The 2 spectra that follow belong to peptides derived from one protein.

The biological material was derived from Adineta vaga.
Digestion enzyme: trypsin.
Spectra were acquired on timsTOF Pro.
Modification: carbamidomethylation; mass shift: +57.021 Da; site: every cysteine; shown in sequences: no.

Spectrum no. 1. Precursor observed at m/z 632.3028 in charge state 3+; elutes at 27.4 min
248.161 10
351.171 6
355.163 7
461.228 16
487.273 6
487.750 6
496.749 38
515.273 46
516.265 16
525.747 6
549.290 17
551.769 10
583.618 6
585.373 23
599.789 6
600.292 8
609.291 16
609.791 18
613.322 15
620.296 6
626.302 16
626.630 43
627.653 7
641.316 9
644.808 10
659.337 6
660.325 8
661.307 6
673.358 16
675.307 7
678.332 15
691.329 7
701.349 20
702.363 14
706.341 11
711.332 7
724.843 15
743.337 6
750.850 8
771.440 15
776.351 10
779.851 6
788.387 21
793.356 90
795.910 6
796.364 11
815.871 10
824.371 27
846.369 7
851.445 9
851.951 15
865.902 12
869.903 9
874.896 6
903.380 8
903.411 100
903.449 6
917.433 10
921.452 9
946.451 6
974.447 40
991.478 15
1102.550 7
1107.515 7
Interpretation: RPFNWSDAKDETAETK
Estimated confidence: 0.99
Also possible: none close
Labelled peaks: 248.161 = y2, 461.228 = y8^2, 487.750 = y9-H2O^2, 496.749 = y9^2, 515.273 = b4, 549.290 = y5, 551.769 = b9^2, 600.292 = b10-H2O^2, 609.291 = b10^2, 609.791 = b10^2 M+1, 626.302 = precursor-H2O^3, 626.630 = precursor-NH3^3, 660.325 = y6-H2O, 661.307 = y6-NH3, 673.358 = a5, 678.332 = y6, 701.349 = b5, 750.850 = b13-H2O^2, 788.387 = b6, 793.356 = y7, 815.871 = b14-NH3^2, 824.371 = b14^2, 865.902 = b15-H2O^2, 869.903 = y15^2, 874.896 = b15^2, 903.411 = b7, 903.449 = y8-H2O, 921.452 = y8, 946.451 = a8, 974.447 = b8, 1102.550 = b9, 1107.515 = y10
Probable second peptide in the scan: GHLGHFGPNHAADPIVTR, charge 3, m/z 632.66; its peaks: 585.373 = y5, 706.341 = b7, 771.440 = y7, 917.433 = b9

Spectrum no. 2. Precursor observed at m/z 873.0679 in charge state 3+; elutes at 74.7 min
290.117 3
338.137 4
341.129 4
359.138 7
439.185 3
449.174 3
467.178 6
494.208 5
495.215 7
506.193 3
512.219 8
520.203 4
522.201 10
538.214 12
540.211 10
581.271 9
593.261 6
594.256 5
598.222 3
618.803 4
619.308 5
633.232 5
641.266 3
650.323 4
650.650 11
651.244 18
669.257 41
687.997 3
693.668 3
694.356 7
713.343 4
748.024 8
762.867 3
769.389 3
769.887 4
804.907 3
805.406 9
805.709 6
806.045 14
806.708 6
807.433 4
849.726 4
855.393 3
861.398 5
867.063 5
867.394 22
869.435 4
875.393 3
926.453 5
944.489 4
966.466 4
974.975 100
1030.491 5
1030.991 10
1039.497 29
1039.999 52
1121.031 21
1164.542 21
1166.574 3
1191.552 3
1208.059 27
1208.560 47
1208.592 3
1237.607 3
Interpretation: AMSSYEPDQATSIYEHLIEYNR
Estimated confidence: 0.99
Also possible: none close
Labelled peaks: 290.117 = b3, 338.137 = internal-SSY, 359.138 = b4-H2O, 467.178 = internal-SSYE, 512.219 = a5, 522.201 = b5-H2O, 540.211 = b5, 581.271 = y4, 618.803 = y9^2, 619.308 = y9^2 M+1, 651.244 = b6-H2O, 669.257 = b6, 694.356 = y5, 769.389 = y12^2, 769.887 = y12^2 M+1, 804.907 = y13^2, 805.709 = y20^3, 806.045 = y20^3 M+1, 807.433 = y6, 867.063 = precursor-H2O^3, 867.394 = precursor-NH3^3, 926.453 = y15^2, 944.489 = y7, 966.466 = y16-NH3^2, 974.975 = y16^2, 1030.491 = y17-H2O^2, 1030.991 = y17-NH3^2, 1039.497 = y17^2, 1039.999 = y17^2 M+1, 1121.031 = y18^2, 1164.542 = y19^2, 1208.059 = y20^2, 1208.560 = y20^2 M+1

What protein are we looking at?
RBR-type E3 ubiquitin transferase (B3G3Y7).

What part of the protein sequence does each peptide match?
AMSSYEPDQATSIYEHLIEYNR (168-189), RPFNWSDAKDETAETK (409-424).

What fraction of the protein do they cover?
The peptides cover 38 of the 528 residues, i.e. 7%.